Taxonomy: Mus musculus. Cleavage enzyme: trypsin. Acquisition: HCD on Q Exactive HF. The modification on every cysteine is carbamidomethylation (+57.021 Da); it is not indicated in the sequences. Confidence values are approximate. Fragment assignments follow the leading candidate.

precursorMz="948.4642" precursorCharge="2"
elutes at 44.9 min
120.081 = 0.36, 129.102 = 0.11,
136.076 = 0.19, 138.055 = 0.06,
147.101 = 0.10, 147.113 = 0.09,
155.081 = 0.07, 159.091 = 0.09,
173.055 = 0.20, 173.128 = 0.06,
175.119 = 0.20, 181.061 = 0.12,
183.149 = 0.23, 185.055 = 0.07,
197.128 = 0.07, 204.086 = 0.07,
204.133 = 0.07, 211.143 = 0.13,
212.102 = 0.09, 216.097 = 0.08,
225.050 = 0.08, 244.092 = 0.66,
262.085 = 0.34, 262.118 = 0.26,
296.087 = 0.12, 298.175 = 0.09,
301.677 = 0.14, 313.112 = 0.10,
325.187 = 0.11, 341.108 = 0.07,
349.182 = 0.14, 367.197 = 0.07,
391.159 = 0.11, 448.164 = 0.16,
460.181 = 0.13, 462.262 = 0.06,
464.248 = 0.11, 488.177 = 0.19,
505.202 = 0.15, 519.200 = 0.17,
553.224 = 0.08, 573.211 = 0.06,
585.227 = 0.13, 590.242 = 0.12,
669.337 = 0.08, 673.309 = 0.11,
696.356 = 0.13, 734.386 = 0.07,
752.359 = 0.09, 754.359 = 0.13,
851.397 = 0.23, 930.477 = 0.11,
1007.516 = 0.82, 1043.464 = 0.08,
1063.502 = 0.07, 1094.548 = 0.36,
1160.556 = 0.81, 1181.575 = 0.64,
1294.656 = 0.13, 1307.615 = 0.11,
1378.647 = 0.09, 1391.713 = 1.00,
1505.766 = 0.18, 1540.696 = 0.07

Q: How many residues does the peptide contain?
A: Its length is 18 residues.

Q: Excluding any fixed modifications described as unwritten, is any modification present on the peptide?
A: Nope.

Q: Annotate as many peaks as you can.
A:
175.119: y1
349.182: y3
462.262: y4
1007.516: y9
1094.548: y10
1181.575: y11
1294.656: y12
1391.713: y13
696.356: y13(2+)
1505.766: y14
173.055: b2
244.092: b3
391.159: b4
505.202: b5
1043.464: b11
488.177: b5-NH3
585.227: b6-NH3
216.097: a3
155.081: int PG
183.149: int PI-CO
211.143: int PI
212.102: int NP
262.118: int FN
298.175: int PIS
325.187: int NPI
120.081: imm(F)
136.076: imm(Y)

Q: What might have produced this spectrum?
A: DGAFNPISSPGVYELSSR
How sure: 0.99

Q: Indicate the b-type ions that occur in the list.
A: b2, b3, b4, b5 and b11.

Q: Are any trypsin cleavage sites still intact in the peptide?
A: Zero.

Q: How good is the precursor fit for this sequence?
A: Error +4.1 ppm vs. calculated m/z 948.4603.